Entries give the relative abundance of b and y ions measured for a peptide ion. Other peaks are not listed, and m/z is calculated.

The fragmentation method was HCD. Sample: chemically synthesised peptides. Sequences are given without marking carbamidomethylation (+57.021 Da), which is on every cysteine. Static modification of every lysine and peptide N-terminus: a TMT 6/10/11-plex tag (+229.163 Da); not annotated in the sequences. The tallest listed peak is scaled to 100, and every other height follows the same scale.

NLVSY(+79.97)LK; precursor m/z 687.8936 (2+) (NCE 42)
(344.213 | 100) b1
(376.276 | 51) y1
(457.297 | 62) b2
(489.360 | 18) y2
(556.366 | 35) b3
(643.398 | 16) b4
(732.389 | 5) y3
(819.422 | 13) y4
(886.427 | 3) b5
(918.490 | 6) y5
(999.511 | 3) b6
(1031.574 | 3) y6

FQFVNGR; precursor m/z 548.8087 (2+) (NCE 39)
(175.119 | 66) y1
(232.140 | 23) y2
(346.183 | 17) y3
(377.239 | 50) b1
(445.252 | 14) y4
(505.297 | 100) b2
(592.320 | 18) y5
(652.366 | 67) b3
(720.379 | 21) y6
(751.434 | 20) b4
(865.477 | 10) b5

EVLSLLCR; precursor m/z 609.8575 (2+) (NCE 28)
(175.119 | 82) y1
(335.150 | 11) y2
(359.213 | 69) b1
(448.234 | 8) y3
(458.281 | 45) b2
(561.318 | 10) y4
(571.365 | 40) b3
(648.350 | 31) y5
(658.397 | 72) b4
(761.434 | 44) y6
(771.481 | 100) b5
(860.502 | 64) y7
(884.565 | 79) b6
(1044.596 | 28) b7

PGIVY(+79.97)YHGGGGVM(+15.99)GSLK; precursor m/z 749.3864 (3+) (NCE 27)
(376.276 | 48) y1
(489.360 | 10) y2
(497.328 | 8) b3
(525.794 | 5) y9++
(554.305 | 35) y10++
(570.278 | 58) b7++
(576.392 | 14) y3
(596.397 | 10) b4
(598.789 | 52) b8++
(622.835 | 19) y11++
(627.299 | 31) b9++
(633.413 | 47) y4
(655.810 | 39) b10++
(684.321 | 45) b11++
(704.366 | 9) y12++
(733.855 | 100) b12++
(780.449 | 40) y5
(807.373 | 50) b13++
(835.884 | 12) b14++
(839.427 | 6) b5
(879.517 | 7) y6
(993.560 | 8) y8
(1002.490 | 17) b6
(1050.582 | 15) y9
(1107.603 | 26) y10
(1139.549 | 16) b7

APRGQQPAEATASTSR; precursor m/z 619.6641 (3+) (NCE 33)
(175.119 | 65) y1
(262.151 | 8) y2
(277.684 | 38) b3++
(301.207 | 34) b1
(306.195 | 26) b4++
(363.199 | 6) y3
(370.224 | 35) b5++
(434.254 | 80) b6++
(450.231 | 16) y4
(495.746 | 48) y10++
(518.298 | 38) b8++
(521.268 | 25) y5
(582.820 | 100) b9++
(618.338 | 39) b10++
(622.315 | 33) y6
(668.862 | 48) b11++
(693.353 | 50) y7
(704.381 | 45) b12++
(747.897 | 35) b13++
(778.892 | 28) y15++
(798.421 | 18) b14++
(822.395 | 26) y8
(841.937 | 23) b15++
(867.500 | 6) b6
(893.432 | 12) y9
(990.485 | 45) y10
(1303.624 | 4) y13

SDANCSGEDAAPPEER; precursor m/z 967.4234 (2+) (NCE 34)
(175.119 | 27) y1
(304.162 | 37) y2
(317.202 | 13) b1
(432.229 | 52) b2
(503.266 | 14) b3
(530.257 | 9) y4
(617.309 | 13) b4
(627.310 | 78) y5
(698.347 | 12) y6
(769.384 | 100) y7
(777.340 | 9) b5
(884.411 | 13) y8
(921.393 | 7) b7
(1050.436 | 11) b8
(1070.475 | 7) y10
(1157.507 | 7) y11
(1165.463 | 60) b9
(1236.500 | 29) b10
(1307.537 | 52) b11
(1317.538 | 7) y12
(1431.580 | 9) y13
(1502.618 | 16) y14

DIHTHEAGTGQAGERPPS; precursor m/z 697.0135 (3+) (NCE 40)
(106.050 | 15) y1
(203.103 | 21) y2
(298.174 | 20) b3++
(300.155 | 72) y3
(345.197 | 94) b1
(348.698 | 11) b4++
(417.227 | 54) b5++
(456.257 | 15) y4
(458.281 | 77) b2
(481.748 | 87) b6++
(517.267 | 37) b7++
(545.778 | 22) b8++
(595.340 | 100) b3
(624.812 | 14) b10++
(642.321 | 27) y6
(688.841 | 7) b11++
(696.388 | 56) b4
(713.358 | 30) y7
(841.416 | 16) y8
(898.438 | 46) y9
(962.489 | 5) b6
(999.485 | 19) y10
(1056.507 | 46) y11
(1127.544 | 60) y12
(1256.587 | 36) y13
(1393.646 | 5) y14

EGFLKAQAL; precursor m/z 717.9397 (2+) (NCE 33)
(359.213 | 28) b1
(416.234 | 7) b2
(517.326 | 33) b5++
(538.837 | 4) y8++
(552.845 | 33) b6++
(563.303 | 13) b3
(616.874 | 100) b7++
(652.392 | 76) b8++
(676.387 | 11) b4
(759.493 | 15) y5
(872.577 | 9) y6
(1019.645 | 4) y7
(1076.667 | 20) y8
(1104.682 | 2) b6

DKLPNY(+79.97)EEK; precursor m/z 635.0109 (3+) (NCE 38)
(345.197 | 9) b1
(351.731 | 11) b2++
(376.276 | 9) y1
(408.273 | 20) b3++
(456.800 | 2) b4++
(505.318 | 7) y2
(513.821 | 8) b5++
(544.747 | 8) y6++
(634.361 | 7) y3
(635.336 | 100) b6++
(699.857 | 3) b7++
(702.455 | 3) b2
(764.378 | 3) b8++
(779.918 | 8) y8++
(815.539 | 4) b3
(877.391 | 3) y4
(991.434 | 2) y5
(1088.486 | 12) y6
(1201.570 | 1) y7

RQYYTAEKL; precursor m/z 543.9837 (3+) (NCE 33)
(132.102 | 8) y1
(193.639 | 13) b1++
(257.669 | 28) b2++
(339.200 | 18) b3++
(386.271 | 13) b1
(420.732 | 60) b4++
(471.256 | 73) b5++
(489.360 | 100) y2
(506.774 | 48) b6++
(571.296 | 84) b7++
(618.402 | 91) y3
(677.393 | 10) b3
(689.440 | 100) y4
(749.925 | 9) b8++
(790.487 | 70) y5
(840.457 | 12) b4
(941.504 | 7) b5
(953.551 | 11) y6
(1116.614 | 8) y7

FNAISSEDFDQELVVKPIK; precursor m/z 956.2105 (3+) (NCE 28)
(376.276 | 23) y1
(377.239 | 13) b1
(472.339 | 24) y4++
(489.360 | 2) y2
(491.282 | 9) b2
(521.873 | 22) y5++
(562.319 | 15) b3
(571.407 | 22) y6++
(586.413 | 100) y3
(627.949 | 23) y7++
(675.403 | 37) b4
(692.471 | 7) y8++
(756.500 | 52) y9++
(762.435 | 12) b5
(814.013 | 4) y10++
(849.467 | 4) b6
(887.548 | 27) y11++
(943.670 | 33) y4
(945.061 | 8) y12++
(978.509 | 10) b7
(1009.582 | 4) y13++
(1042.739 | 25) y5
(1053.098 | 5) y14++
(1093.536 | 18) b8
(1096.614 | 17) y15++
(1141.109 | 61) b16++
(1153.156 | 6) y16++
(1188.675 | 5) y17++
(1240.605 | 5) b9
(1245.696 | 9) y18++
(1246.178 | 15) b18++
(1383.934 | 2) y8
(1483.690 | 2) b11
(1612.733 | 5) b12
(1725.817 | 2) b13
(1923.954 | 2) b15

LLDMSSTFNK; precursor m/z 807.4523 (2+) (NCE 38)
(343.254 | 70) b1
(376.276 | 65) y1
(456.338 | 25) b2
(490.319 | 24) y2
(571.365 | 100) b3
(637.387 | 18) y3
(702.406 | 19) b4
(738.435 | 14) y4
(789.438 | 23) b5
(825.467 | 18) y5
(876.470 | 11) b6
(912.499 | 22) y6
(977.518 | 9) b7
(1043.539 | 34) y7
(1124.586 | 4) b8
(1158.566 | 11) y8
(1238.629 | 6) b9
(1271.650 | 19) y9